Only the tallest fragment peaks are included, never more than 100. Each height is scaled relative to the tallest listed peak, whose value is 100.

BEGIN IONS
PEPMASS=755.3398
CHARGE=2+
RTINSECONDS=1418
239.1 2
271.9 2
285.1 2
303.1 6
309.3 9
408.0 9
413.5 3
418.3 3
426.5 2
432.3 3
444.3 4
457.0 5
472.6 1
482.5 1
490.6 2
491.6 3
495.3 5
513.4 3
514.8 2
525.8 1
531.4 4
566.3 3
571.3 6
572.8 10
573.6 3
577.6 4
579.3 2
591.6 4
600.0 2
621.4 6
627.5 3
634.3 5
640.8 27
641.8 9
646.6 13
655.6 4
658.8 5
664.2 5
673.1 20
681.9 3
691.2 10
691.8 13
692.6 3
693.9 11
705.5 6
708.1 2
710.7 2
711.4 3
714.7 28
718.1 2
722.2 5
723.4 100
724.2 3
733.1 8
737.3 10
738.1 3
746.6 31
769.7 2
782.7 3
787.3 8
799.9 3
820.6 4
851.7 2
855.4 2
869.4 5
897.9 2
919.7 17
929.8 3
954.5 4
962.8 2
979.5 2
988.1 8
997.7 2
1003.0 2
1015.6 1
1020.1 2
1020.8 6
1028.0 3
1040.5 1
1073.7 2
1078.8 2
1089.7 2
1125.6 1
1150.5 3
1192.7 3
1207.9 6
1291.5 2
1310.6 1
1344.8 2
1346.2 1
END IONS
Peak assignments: 513.4: y4+, 919.7: y7+, 1020.8: y8+, 655.6: y11++, 691.2: y12++, 591.6: b6+, 997.7: b9+, 1207.9: b11+, 1344.8: b12+, 673.1: b12++, 1073.7: y9-H2O+, 646.6: y11-H2O++, 746.6: p-H2O++
Peptide: EAAM(+15.99)ATYDKPIHM(+15.99)
ID confidence: confident
Formula: C64H100N16O22S2
Mass error: +0.7 ppm
Share of listed intensity explained: 21%

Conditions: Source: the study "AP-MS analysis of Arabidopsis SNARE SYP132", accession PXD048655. Source organism: Arabidopsis thaliana. Proteolysis was carried out with trypsin. The instrument in this experiment was LTQ Orbitrap Elite; ions were fragmented by CID. MS2 resolution: low (0.5 m/z tolerance).